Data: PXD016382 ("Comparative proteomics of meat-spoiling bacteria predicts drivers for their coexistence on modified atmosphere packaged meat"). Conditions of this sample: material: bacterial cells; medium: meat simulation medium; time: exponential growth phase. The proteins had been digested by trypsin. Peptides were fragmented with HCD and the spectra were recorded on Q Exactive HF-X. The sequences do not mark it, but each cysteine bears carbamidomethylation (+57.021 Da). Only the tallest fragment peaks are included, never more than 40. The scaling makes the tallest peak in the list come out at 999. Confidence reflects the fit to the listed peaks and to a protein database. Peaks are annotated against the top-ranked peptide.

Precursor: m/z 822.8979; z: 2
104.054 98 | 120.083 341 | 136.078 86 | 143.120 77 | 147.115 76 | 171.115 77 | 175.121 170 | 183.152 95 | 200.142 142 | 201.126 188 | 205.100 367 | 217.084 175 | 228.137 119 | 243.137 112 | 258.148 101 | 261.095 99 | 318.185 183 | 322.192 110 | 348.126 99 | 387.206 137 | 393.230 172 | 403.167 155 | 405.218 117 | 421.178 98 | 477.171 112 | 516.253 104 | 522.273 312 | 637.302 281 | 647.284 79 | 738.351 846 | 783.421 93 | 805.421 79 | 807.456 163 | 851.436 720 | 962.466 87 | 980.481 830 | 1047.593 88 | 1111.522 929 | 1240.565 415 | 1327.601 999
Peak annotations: [(175.121, "y1 +R"), (322.192, "y2 +F"), (393.230, "y3 +A"), (522.273, "y4 +E"), (637.302, "y5 +D"), (738.351, "y6 +T"), (851.436, "y7 +I"), (980.481, "y8 +E"), (1111.522, "y9 +M"), (1240.565, "y10 +E"), (1327.601, "y11 +S"), (205.100, "b2 +FG"), (318.185, "b3 +I"), (405.218, "b4 +S"), (962.466, "y8-H2O"), (387.206, "b4-H2O"), (516.253, "b5-H2O"), (143.120, "int. GI-CO"), (171.115, "int. GI"), (201.126, "int. IS"), (217.084, "int. SE"), (243.137, "int. EI"), (258.148, "int. GIS"), (261.095, "int. EM"), (348.126, "int. SEM"), (477.171, "int. SEME"), (104.054, "immonium M"), (120.083, "immonium F")]
ID: FGISEMEITDEAFR
Estimated probability: 99%
Mods: none
Theoretical neutral mass: 1643.7501 Da
Cleavages seen: 12 of 13
Source protein: Ornithine carbamoyltransferase (argF, A0AAW9K323)
Location: 292-305
Residues whose order the peaks leave open: F1-G2